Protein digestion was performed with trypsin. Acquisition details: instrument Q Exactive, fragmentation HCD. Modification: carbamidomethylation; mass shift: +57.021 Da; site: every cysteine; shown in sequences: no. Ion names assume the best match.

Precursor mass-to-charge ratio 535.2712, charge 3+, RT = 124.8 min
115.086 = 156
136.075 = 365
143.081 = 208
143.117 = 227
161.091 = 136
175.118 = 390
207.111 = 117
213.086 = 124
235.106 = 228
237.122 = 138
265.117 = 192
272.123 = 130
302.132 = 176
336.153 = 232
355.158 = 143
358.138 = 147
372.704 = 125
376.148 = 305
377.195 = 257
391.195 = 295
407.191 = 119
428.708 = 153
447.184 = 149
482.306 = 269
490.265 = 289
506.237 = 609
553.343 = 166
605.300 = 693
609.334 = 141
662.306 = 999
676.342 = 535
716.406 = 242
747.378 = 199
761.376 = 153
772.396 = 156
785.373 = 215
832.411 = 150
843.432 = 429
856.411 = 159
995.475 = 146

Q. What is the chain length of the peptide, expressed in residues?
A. It contains 15 residues.

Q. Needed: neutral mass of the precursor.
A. Using (m/z − 1.00728) × 3, the mass is 1602.792 Da.

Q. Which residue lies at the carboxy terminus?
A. Residue: arginine (R).

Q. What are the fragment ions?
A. 175.12 -> y1 +R, 391.20 -> y3 +TD, 490.27 -> y4 +V, 662.31 -> y6 +GD, 761.38 -> y7 +V, 832.41 -> y8 +A, 995.48 -> y9 +Y, 609.33 -> b6, 772.40 -> b7 +Y, 843.43 -> b8 +A, 237.12 -> y4-17^2+, 161.09 -> a2, 207.11 -> internal YA-28, 235.11 -> internal YA, 272.12 -> internal VGD, 136.08 -> imm Y

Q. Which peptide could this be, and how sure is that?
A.
#1 TSVAHIYAVGDVTDR: 99%

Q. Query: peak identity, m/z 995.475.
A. You are looking at y9 at m/z 995.475, which corresponds to the last 9 residues (YAVGDVTDR), charge 1+.

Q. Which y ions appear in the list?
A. y1, y3, y4, y6, y7, y8 and y9.